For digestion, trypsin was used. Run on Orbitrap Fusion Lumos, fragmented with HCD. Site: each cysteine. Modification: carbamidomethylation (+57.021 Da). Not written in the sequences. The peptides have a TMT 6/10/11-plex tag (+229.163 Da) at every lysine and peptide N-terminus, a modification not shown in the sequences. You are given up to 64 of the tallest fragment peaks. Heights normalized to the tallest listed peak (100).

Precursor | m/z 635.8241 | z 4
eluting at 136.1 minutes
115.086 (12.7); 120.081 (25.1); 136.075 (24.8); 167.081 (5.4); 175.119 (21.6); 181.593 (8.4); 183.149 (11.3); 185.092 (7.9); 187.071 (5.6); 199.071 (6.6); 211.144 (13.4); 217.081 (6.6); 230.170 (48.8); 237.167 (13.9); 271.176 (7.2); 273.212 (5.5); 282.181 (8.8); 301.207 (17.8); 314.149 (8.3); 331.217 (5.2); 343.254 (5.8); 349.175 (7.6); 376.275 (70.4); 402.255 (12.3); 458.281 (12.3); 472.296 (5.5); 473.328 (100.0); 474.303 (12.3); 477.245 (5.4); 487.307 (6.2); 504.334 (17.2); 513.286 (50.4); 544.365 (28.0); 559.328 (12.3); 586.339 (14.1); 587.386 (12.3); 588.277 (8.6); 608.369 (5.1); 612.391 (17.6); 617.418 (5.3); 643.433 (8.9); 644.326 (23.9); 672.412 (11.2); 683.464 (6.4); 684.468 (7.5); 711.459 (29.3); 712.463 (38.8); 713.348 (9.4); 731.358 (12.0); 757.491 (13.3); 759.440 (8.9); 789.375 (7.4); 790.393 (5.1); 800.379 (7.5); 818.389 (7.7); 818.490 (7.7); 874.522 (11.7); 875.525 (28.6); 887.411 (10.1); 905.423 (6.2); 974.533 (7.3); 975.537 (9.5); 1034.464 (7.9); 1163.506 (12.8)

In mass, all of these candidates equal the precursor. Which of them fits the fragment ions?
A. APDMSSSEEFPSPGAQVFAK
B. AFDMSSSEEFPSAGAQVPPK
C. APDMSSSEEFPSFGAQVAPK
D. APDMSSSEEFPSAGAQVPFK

(C)

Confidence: confident
Peak annotations:
y2 473.328
y1 376.275
b3 513.286
tag ion 230.170
y3 544.365
imm F 120.081
b4 644.326
b1 301.207
y2^2 237.167
b9 1163.506
b5 731.358
b7-H2O 887.411
b5-H2O 713.348
y4 643.433
internal-PSFGAQ 588.277
internal-PS 185.092
b8 1034.464
b6 818.389
b6-H2O 800.379
internal-SE-H2O 199.071
internal-SE 217.081
b7 905.423
a1 273.212
internal-PS-H2O 167.081
a6 790.393
Apparently also in the isolation window: IESLSSQLSNLQK (3+, m/z 635.71): b2 472.296, y2 504.334, b3 559.328, y3 617.418, b4 672.412, b5 759.440, y5 818.490, b7 974.533